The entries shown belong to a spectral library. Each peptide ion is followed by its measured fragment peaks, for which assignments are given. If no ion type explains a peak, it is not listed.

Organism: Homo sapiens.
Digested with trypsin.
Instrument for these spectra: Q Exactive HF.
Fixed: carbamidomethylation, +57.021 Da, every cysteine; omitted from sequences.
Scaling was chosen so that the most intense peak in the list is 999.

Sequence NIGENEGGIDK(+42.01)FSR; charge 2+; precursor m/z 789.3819
126.092 396 "K(ac)-NH3 immonium"
175.120 113 "y(1)"
200.139 999 "a(2)"
228.135 247 "b(2)"
244.093 89 "int(EN)"
262.151 82 "y(2)"
268.129 97 "b(3)-NH3"
285.156 258 "b(3)"
409.221 129 "y(3)"
579.325 184 "y(4)"
694.350 229 "y(5)"
807.438 103 "y(6)"
864.445 101 "y(7)"
921.477 641 "y(8)"
1050.525 270 "y(9)"
1164.558 252 "y(10)"
1350.631 405 "y(12)"
Estimated probability: 0.99

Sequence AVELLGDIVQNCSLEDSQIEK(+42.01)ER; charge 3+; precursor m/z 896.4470
300.156 824 "b(3)"
304.156 693 "y(2)"
413.241 999 "b(4)"
474.265 783 "y(3)"
603.305 522 "y(4)"
698.372 494 "b(7)"
716.391 873 "y(5)"
931.480 691 "y(7)"
1046.511 820 "y(8)"
1175.553 869 "y(9)"
1375.688 492 "y(11)"
Estimated probability: 0.99